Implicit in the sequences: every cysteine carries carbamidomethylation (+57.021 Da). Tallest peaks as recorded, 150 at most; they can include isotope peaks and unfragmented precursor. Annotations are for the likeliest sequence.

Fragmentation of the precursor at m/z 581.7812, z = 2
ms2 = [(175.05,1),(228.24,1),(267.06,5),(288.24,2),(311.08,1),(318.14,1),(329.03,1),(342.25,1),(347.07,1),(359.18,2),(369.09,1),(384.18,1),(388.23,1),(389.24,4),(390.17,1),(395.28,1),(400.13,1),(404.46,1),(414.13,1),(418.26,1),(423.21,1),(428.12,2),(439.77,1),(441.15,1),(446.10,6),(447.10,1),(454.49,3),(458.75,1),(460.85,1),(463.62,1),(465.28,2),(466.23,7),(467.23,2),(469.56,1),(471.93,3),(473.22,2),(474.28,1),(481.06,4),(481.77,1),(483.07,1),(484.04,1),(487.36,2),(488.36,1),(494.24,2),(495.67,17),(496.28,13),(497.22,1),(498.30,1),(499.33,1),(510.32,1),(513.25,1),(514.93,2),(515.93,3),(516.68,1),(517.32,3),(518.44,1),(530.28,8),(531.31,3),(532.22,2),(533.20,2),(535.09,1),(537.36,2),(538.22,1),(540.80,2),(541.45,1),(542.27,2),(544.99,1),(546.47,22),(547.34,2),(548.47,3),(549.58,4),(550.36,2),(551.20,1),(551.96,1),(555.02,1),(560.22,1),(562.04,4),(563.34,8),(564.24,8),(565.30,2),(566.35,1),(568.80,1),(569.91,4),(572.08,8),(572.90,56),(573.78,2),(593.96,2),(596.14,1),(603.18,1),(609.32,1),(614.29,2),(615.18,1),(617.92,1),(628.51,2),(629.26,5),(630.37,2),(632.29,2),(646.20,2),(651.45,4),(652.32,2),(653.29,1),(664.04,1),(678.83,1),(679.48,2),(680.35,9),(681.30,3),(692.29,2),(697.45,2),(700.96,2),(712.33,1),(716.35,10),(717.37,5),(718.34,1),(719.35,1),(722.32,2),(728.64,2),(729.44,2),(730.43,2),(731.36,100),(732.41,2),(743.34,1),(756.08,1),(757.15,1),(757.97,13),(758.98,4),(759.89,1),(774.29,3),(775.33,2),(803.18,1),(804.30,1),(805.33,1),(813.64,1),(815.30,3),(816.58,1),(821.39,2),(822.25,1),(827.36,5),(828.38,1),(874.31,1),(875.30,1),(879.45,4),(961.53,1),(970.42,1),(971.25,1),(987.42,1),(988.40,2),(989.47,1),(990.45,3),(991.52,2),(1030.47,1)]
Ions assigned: 389.24: y3 +TIR | 517.32: y4 +Q | 680.35: y5 +Y | 827.36: y6 +M(ox) | 990.45: y7 +Y | 495.67: y7²⁺ | 546.47: y8²⁺ +T | 646.20: b5 | 774.29: b6 +Q | 988.40: b8 +TI | 572.90: p-H2O²⁺ | 390.17: y3+i | 518.44: y4+i | 681.30: y5+i | 775.33: b6+i | 828.38: y6+i | 989.47: b8+i | 991.52: y7+i
Leading candidate: ATYM(ox)YQTIR - 0.99
PTMs: oxidation on M4
Formula: C51H79N13O16S
Calculated monoisotopic mass: 1161.5488 Da
Error: -0.9 ppm
Explained intensity: 27%
Precursor neutral mass: 1161.548 Da

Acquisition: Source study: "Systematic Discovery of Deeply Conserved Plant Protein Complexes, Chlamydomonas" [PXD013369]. Sample organism: Chlamydomonas reinhardtii. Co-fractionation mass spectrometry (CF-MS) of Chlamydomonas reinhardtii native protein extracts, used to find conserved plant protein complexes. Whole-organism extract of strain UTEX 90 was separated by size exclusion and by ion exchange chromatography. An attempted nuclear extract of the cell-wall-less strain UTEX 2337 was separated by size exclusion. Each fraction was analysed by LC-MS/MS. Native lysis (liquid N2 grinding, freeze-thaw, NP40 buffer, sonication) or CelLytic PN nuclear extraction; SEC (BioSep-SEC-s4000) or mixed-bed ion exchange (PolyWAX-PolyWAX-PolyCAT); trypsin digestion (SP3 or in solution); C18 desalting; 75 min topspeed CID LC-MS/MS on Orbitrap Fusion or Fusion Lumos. The peptides come from proteins digested with trypsin. Fragment masses are of low resolution, good to about 0.5 m/z.